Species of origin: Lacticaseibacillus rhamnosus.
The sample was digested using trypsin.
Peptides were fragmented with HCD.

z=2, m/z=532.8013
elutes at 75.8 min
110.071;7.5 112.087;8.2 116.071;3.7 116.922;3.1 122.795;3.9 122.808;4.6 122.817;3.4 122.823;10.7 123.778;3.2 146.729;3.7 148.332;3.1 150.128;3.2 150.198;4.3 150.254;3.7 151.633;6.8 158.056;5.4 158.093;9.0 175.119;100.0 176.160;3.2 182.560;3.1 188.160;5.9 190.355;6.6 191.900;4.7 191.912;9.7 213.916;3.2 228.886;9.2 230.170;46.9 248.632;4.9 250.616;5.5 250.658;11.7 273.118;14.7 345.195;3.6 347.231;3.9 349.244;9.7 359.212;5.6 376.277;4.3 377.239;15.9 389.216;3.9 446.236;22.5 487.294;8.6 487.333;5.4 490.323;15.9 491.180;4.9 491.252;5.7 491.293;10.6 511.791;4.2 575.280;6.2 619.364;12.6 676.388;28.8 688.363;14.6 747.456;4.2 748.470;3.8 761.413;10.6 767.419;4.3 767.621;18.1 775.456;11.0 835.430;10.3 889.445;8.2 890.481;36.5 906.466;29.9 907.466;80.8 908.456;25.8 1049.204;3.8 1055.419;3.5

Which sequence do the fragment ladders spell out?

The precursor at m/z 532.8013 with charge 2+ has a neutral mass of 1063.588 Da.

Series: y; read from: C-terminus; start: water plus a proton (19.018):
y1 175.119: +156.101 = R
y3 389.216: +214.097 = a gap that fits D + V (order open)
y4 446.236: +57.020 = G
y5 575.280: +129.044 = E
y6 688.363: +113.083 = L/I
From the last y ion to the intact peptide (MH+): 376.23 = F with the terminal +229.16

Series: b; read from: N-terminus; start: a proton (1.007):
b1 377.239: +376.232 = F with the terminal +229.16
b2 490.323: +113.084 = L/I
b3 619.364: +129.041 = E
b4 676.388: +57.024 = G
b5 775.456: +99.068 = V
b6 890.481: +115.025 = D
From the last b ion to the whole peptide (MH+ - H2O): 156.10 = R

The match is (+229.16)-FIEGVDR (calculated mass 1063.586 Da). The mass differences alone cannot distinguish L from I.

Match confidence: 99%
Assignments: {"112.087": "imm(R-NH3)", "158.093": "y_1-NH3+", "175.119": "y_1+", "230.170": "cleaved tag", "273.118": "y_2-NH3+", "349.244": "a_1+", "377.239": "b_1+", "389.216": "y_3+", "446.236": "y_4+", "490.323": "b_2+", "575.280": "y_5+", "619.364": "b_3+", "676.388": "b_4+", "688.363": "y_6+", "747.456": "a_5+", "775.456": "b_5+", "890.481": "b_6+"}